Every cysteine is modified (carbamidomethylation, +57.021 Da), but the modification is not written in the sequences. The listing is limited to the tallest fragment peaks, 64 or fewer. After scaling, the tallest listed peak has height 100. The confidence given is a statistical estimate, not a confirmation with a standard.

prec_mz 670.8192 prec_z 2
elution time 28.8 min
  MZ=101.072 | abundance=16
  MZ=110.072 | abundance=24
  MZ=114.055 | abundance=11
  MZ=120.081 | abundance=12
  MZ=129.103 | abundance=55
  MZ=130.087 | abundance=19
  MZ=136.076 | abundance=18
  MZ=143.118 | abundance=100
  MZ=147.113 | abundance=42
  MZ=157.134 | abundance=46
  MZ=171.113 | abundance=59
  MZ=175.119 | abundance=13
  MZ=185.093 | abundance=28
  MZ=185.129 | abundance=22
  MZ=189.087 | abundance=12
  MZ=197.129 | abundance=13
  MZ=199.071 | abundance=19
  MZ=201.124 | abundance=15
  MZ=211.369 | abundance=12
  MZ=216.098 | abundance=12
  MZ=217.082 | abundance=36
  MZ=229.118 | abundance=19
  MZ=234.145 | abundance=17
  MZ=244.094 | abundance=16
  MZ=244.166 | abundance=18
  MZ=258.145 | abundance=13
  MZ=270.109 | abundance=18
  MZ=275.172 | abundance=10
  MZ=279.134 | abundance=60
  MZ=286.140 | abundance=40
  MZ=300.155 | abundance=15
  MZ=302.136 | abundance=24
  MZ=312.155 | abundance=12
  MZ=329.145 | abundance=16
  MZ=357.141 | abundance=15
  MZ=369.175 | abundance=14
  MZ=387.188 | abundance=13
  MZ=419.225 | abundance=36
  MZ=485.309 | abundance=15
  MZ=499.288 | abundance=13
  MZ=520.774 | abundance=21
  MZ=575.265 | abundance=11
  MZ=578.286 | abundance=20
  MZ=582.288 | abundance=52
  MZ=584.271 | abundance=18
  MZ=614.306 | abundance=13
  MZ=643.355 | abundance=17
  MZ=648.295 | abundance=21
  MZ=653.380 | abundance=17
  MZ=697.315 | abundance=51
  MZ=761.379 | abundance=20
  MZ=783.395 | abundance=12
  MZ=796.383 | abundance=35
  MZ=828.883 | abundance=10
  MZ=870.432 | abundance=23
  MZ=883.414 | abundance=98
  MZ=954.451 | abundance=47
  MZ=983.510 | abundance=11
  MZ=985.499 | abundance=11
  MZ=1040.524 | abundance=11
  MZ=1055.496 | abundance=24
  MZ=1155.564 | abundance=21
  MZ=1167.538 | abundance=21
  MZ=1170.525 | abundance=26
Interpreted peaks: y1+ +K (147.11), y2+ +S (234.15), y4+ +GQ (419.23), y5+ +Y (582.29), y6+ +D (697.32), y7+ +V (796.38), y8+ +S (883.41), y9+ +A (954.45), y10+ +T (1055.50), y11+ +D (1170.53), b2+ +GL (171.11), b3+ +D (286.14), b4+ +T (387.19), y1-H2O+ (129.10), y1-NH3+ (130.09), b4-H2O+ (369.18), a2+ (143.12), a3+ (258.15), int. DT-CO (189.09), int. DT-H2O (199.07), int. LD-CO (201.12), int. QS (216.10), int. DT (217.08), int. LD (229.12), int. SVD (302.14), imm Q (101.07), imm Y (136.08)
What it could be:
* GLDTASVDYGQSK 99%
Calculated monoisotopic mass: 1339.6256 Da; Bond coverage: 10 of 12; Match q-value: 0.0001; Protein: Uncharacterized protein LOC116301395 (LOC116301395, A0A6P8IID8); Protein positions: 187-199; Measured neutral mass: 1339.624 Da; Specificity: one end was not made by the enzyme; Order taken from the database: G1-L2, G10-Q11

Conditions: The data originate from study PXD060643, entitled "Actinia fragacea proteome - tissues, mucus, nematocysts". Origin (species): Actinia fragacea. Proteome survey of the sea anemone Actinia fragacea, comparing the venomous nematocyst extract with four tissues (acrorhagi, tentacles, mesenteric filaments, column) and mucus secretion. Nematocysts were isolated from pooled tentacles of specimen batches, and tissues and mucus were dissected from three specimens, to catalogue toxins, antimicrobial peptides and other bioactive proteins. The sample: extract: SDT buffer protein extract, trypsin digest. Digestion enzyme: trypsin. Acquired on Q Exactive HF with HCD.